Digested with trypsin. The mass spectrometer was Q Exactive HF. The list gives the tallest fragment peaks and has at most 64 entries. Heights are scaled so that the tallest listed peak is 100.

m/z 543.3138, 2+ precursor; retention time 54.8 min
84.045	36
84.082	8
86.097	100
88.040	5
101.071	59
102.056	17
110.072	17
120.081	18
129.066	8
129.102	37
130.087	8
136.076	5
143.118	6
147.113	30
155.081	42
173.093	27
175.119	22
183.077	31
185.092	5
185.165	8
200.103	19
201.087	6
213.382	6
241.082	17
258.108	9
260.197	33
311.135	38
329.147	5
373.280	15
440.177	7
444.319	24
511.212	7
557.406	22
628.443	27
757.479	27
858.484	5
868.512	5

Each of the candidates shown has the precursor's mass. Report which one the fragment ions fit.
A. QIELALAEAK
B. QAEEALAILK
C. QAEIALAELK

It's B: QAEEALAILK. b and y ion matches: 1 for A, 9 for B and 5 for C.

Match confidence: 99%
Assigned peaks: {"84.045": "imm(E-H2O)", "84.082": "imm(K-NH3)", "86.097": "imm(L/I)", "101.071": "a1", "102.056": "imm(E)", "129.102": "y1-H2O", "130.087": "y1-NH3", "147.113": "y1", "173.093": "int(AE-CO)", "183.077": "b2-NH3", "200.103": "b2", "201.087": "int(AE)", "260.197": "y2", "311.135": "b3-H2O", "329.147": "b3", "373.280": "y3", "440.177": "b4-H2O", "444.319": "y4", "511.212": "b5-H2O", "557.406": "y5", "628.443": "y6", "757.479": "y7", "868.512": "y8-H2O"}